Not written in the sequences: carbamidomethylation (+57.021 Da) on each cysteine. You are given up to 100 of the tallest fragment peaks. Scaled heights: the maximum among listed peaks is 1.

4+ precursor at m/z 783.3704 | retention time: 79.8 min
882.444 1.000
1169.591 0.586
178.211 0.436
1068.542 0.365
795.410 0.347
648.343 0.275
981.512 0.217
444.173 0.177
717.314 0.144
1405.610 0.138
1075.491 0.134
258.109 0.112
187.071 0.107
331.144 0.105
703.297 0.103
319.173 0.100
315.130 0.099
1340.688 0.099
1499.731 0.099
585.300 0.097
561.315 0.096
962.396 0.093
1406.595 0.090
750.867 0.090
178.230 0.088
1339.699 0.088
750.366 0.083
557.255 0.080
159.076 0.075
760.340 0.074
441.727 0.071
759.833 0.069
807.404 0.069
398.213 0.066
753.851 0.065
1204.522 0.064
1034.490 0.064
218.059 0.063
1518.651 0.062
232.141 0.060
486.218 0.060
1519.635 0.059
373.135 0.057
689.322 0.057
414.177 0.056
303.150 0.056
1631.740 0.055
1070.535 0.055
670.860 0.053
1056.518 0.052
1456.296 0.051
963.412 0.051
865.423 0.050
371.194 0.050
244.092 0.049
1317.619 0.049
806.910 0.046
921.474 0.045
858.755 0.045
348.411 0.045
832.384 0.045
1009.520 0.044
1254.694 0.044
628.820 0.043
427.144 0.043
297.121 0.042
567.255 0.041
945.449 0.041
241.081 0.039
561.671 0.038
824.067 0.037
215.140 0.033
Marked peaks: y(2)+ = 232.141 | y(3)+ = 319.173 | y(4)+ = 561.315 | y(5)+ = 648.343 | y(6)+ = 795.410 | y(6)++ = 398.213 | y(7)+ = 882.444 | y(7)++ = 441.727 | y(8)+ = 981.512 | y(9)+ = 1068.542 | y(10)+ = 1169.591 | y(10)++ = 585.300 | y(12)+ = 1339.699 | y(13)+ = 1499.731 | y(13)++ = 750.366 | y(14)++ = 806.910 | b(2)+ = 187.071 | b(3)+ = 315.130 | b(4)+ = 444.173 | b(5)+ = 557.255 | b(12)++ = 703.297 | b(13)+ = 1518.651 | b(13)++ = 759.833 | b(14)+ = 1631.740 | b(19)++ = 1075.491 | y(7)-NH3+ = 865.423 | b(3)-H2O+ = 297.121 | b(4)-NH3+ = 427.144 | a(2)+ = 159.076 | int(IT) = 215.140 | int(CG) = 218.059 | int(DQ) = 244.092 | int(QE) = 258.109 | int(ICG) = 331.144 | int(QEL) = 371.194 | int(DQE) = 373.135 | int(DQEL) = 486.218 | y(13)++ isotope = 750.867 | b(13)++ isotope = 760.340 | y(14)++ isotope = 807.404
Candidate: ADQELMTYSHDNIICGITSVSFSK[+114.0429]SGR - 0.99
PTMs: a diglycine remnant of ubiquitin on K24
Chemical formula: C131H208N38O47S2
Monoisotopic mass: 3129.4495 Da
Explained intensity: 70%
Cleavages seen: 17 of 26
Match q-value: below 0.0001
Protein: Guanine nucleotide-binding protein G(I)/G(S)/G(T) subunit beta-1 (GNB1, P62873)
Observed mass: 3129.452 Da

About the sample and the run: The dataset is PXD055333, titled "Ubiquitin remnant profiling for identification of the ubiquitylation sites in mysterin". The sample was obtained from Homo sapiens. The sample: strain: HEK293T; material: cells; genotype: mysterin RING finger mutant (H4014N) overexpression; extract: K-ε-GG ubiquitin remnant peptide enrichment. The enzyme used for digestion was trypsin. Acquired on Orbitrap Fusion Lumos with HCD.